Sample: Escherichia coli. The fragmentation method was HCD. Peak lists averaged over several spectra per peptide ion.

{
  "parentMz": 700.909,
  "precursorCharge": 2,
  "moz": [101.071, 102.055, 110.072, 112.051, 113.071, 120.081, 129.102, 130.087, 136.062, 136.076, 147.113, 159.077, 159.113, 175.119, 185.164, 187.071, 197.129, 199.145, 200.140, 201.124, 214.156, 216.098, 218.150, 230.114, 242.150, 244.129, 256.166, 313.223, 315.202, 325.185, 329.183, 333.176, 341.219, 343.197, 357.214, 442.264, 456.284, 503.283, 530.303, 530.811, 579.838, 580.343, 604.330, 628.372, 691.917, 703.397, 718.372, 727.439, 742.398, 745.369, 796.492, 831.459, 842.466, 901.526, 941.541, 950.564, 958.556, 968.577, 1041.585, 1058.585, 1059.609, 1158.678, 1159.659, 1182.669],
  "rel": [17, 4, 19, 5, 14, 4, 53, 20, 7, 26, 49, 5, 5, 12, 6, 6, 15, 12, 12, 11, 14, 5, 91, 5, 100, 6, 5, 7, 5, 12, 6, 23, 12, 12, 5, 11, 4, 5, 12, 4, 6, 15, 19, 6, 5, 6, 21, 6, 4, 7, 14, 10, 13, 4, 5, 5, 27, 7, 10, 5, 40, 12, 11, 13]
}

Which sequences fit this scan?
GAIVTGK[Propionamide]VTAVDAK
Estimated probability: 99%
Runners-up: n/a

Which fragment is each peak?
  147.113 y1 +K
  218.150 y2 +A
  333.176 y3 +D
  503.283 y5 +AV
  604.330 y6 +T
  703.397 y7 +V
  1159.659 y11
  580.343 y11(2+)
  242.150 b3 +GAI
  341.219 b4 +V
  442.264 b5 +T
  129.102 y1-H2O
  130.087 y1-NH3
  200.140 y2-H2O
  201.124 y2-NH3
  343.197 y7-H2O(2+)
  941.541 y9-H2O
  628.372 y12-NH3(2+)
  101.071 a2
  214.156 a3
  313.223 a4
  159.077 internal-TG
  187.071 internal-DA